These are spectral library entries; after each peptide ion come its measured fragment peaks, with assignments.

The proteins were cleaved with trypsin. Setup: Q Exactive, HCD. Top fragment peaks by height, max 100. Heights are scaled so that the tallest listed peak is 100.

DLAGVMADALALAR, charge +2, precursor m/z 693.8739
96.773;2  102.055;2  103.493;2  103.501;5  103.612;2
104.053;3(imm(M))  120.081;3  120.845;2  129.066;1(int. AG)  129.102;3(int. GV-CO)
136.076;4  157.097;2(int. GV)  157.133;1(int. LA-CO)  173.128;1  175.088;2(int. MA-CO)
175.119;7(y1)  183.113;4  185.128;2(int. LA)  195.112;1  200.139;3
201.123;52(a2)  203.084;1(int. MA)  203.120;1(int. VM-CO)  215.139;1  228.134;10(int. AGV)
229.118;50(b2)  231.117;1(int. VM)  242.149;2(int. LAG)  244.093;3  246.156;6(y2)
249.123;4  255.134;1  255.169;2  270.144;10  272.124;3
277.118;3  282.145;3(b3-H2O)  283.164;7  286.137;1  288.138;2(int. GVM)
296.196;2  297.156;1  300.155;19(b3)  312.155;3  313.223;2
318.111;2(int. MAD)  329.181;3(a4)  331.179;1  339.167;2(b4-H2O)  341.218;2(int. LAGV)
343.161;7  354.202;6  357.176;46(b4)  357.209;1  359.176;2(int. AGVM)
359.240;7(y3)  369.214;2  371.195;1(int. ADAL)  385.208;2  395.190;1
402.215;2  406.161;2  410.238;3  411.223;4  428.250;18(a5)
430.214;1  430.276;12(y4)  438.233;2(b5-H2O)  456.190;1  456.244;17(b5)
466.259;1(y9++)  474.194;2  494.260;2  500.279;1  510.292;1
543.361;8(y5)  545.240;2  559.284;1(a6)  569.271;1(b6-H2O)  587.286;3(b6)
599.353;2  606.276;1  614.397;20(y6)  658.317;2(b7)  684.869;1(prec-H2O++)
698.417;1  729.425;29(y7)  799.468;2  800.461;52(y8)  823.453;2
912.549;1  913.519;1  922.520;1  931.501;100(y9)  1030.570;13(y10)
1087.591;36(y11)  1158.629;14(y12)
Reliability: near certain, 99%

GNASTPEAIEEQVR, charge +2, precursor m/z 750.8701
118.941;2  118.951;5  119.062;2  127.050;2  129.102;2
155.045;3(b2-NH3)  158.092;2(y1-NH3)  159.076;1(int. AS)  169.097;2  171.076;3
172.072;22(b2)  175.119;5(y1)  183.149;2  186.088;3(int. NA)  197.129;2
198.087;2  199.107;3(int. TP)  211.145;2  215.114;1(a3)  226.082;1(b3-NH3)
227.102;4(int. PE)  228.098;2  242.114;2  243.109;16(b3)  255.110;1(int. NAS-H2O)
273.119;2(int. NAS)  285.120;3  295.105;4  297.119;2  298.139;3(int. PEA)
299.136;3  312.130;4(b4-H2O)  313.111;1(b4-NH3)  325.114;10  330.142;2(b4)
342.140;3  350.145;1  351.132;2  357.213;2  358.215;3
368.156;6  378.140;6  386.169;2  395.166;4  396.151;11
402.248;3(y3)  413.178;14(b5-H2O)  414.161;4(b5-NH3)  431.187;5(b5)  526.774;2(y9-H2O++)
531.287;6(y4)  535.777;22(y9++)  540.265;1(int. PEAIE)  556.259;2  556.758;2
577.296;4(y10-H2O++)  586.298;4(y10++)  592.278;2  611.806;6  640.804;3
660.330;10(y5)  686.315;1  697.343;5  724.361;2  732.862;3
742.358;2(prec-NH3++)  773.414;9(y6)  774.427;3(y6 M+1)  844.453;11(y7)  900.436;1
973.491;5(y8)  1053.523;2(y9-NH3)  1070.547;100(y9)  1111.505;2  1112.501;3
1171.597;11(y10)  1183.544;1  1222.606;5  1258.630;9(y11)  1259.616;4(y11 M+1)
Reliability: near certain, 99%